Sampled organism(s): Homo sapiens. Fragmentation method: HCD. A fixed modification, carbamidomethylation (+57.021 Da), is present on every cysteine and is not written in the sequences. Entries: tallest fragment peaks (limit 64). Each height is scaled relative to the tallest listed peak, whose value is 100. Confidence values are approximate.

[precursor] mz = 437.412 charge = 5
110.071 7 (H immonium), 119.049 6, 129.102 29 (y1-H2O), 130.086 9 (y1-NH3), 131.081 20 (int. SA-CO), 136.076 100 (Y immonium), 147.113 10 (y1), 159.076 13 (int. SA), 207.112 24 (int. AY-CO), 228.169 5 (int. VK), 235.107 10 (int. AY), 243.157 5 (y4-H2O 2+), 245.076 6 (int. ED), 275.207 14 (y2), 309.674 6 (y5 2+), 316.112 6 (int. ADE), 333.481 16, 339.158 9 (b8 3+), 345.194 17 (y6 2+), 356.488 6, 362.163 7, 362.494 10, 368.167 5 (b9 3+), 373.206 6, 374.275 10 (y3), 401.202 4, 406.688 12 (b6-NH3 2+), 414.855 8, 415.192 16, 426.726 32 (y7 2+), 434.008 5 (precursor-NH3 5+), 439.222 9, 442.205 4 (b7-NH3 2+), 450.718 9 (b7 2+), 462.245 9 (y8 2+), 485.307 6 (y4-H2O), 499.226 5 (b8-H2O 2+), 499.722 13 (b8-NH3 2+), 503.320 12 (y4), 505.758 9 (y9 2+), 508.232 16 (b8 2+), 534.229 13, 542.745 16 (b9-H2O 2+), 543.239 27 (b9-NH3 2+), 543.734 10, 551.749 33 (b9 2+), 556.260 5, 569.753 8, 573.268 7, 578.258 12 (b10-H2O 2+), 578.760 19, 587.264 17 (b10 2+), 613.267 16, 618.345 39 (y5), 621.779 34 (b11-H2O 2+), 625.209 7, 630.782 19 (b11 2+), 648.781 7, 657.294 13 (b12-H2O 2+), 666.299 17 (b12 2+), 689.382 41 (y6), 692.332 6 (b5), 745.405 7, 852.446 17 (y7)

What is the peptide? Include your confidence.
* KYREDHADSASAYADEVKK, confident

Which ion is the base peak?
m/z 136.076 is identified as Y immonium, representing the immonium ion of tyrosine.

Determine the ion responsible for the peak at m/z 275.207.
The peak at m/z 275.207 is assigned to y2, which represents the last 2 residues (KK), charge 1+.

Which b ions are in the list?
b5, b7, b8, b9, b10, b11 and b12.